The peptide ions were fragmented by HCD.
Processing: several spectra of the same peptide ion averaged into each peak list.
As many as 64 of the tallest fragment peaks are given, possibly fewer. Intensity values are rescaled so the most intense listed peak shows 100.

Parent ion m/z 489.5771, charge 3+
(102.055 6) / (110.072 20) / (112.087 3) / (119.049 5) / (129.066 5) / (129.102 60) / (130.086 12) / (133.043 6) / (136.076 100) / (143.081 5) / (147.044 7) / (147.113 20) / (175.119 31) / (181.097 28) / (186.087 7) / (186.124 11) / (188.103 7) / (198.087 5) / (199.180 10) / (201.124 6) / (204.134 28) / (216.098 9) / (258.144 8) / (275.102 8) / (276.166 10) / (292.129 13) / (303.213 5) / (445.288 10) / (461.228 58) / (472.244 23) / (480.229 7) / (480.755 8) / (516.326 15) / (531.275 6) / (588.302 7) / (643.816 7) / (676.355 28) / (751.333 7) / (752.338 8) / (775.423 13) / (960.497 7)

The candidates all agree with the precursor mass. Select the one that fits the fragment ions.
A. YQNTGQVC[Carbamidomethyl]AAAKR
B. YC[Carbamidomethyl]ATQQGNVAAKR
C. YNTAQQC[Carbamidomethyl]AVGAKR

Candidate A. b and y ions with a match: 11 for A, 3 for B and 2 for C.

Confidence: very high
Peak labels: 175.119: y1, 303.213: y2, 445.288: y4, 516.326: y5, 676.355: y6, 775.423: y7, 960.497: y9, 480.755: y9^2+, 531.275: y10^2+, 588.302: y11^2+, 292.129: b2, 472.244: y9-NH3^2+, 643.816: y12-NH3^2+, 275.102: b2-NH3, 143.081: internal-AA, 186.087: internal-GQ, 188.103: internal-NT-CO, 198.087: internal-NT-H2O, 216.098: internal-NT, 112.087: R-NH3 immonium, 133.043: C(cam) immonium, 136.076: Y immonium